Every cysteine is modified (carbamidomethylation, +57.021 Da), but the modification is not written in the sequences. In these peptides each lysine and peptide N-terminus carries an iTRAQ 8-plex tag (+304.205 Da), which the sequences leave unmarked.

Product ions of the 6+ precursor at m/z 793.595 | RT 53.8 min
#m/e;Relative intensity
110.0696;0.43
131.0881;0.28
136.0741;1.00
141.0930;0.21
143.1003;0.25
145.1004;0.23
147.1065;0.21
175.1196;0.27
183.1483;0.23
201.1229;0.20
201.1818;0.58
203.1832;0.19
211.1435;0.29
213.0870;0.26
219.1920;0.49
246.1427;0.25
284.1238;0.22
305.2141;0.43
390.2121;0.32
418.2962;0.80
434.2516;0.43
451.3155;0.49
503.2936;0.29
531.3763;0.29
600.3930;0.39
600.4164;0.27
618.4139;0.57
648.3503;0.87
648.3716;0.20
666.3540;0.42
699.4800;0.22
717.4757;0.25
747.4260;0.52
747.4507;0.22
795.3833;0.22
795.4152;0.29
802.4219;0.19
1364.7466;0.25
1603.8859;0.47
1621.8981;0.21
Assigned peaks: 175.1196 y1 +R, 390.2121 y3 +TN, 503.2936 y4 +L, 666.3540 y5 +Y, 795.4152 y6 +E, 434.2516 b1 +E, 648.3503 b3 +VD, 747.4260 b4 +V, 1364.7466 b11, 1621.8981 b14 +GVT, 1603.8859 b14-H2O, 183.1483 int(LP-CO), 201.1229 int(VT), 211.1435 int(LP), 110.0696 imm H, 136.0741 imm Y, 305.2141 intact tag
Peptide: EVDVPVVGGHAGVTILPLLSQVKPPSSFTAEEVEYLTNR
Probability: 90%
Mods: only the fixed ones
Chemical formula: C201[13C]14H347N53[15N]2O65
Explained intensity: 49%
Observed mass: 4755.526 Da
Order not fixed by the main ion series: V2-D3, P5-A11, G12-T14, I15-V33, T37-N38

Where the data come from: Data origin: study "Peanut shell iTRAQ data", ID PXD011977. Organism: Arachis hypogaea. Sample details: run type: fraction series; material: shell; extract: high-pH reversed-phase peptide fraction; itraq channels: mixed treatment conditions. Cleavage enzyme: trypsin. Instrument used: TripleTOF 5600.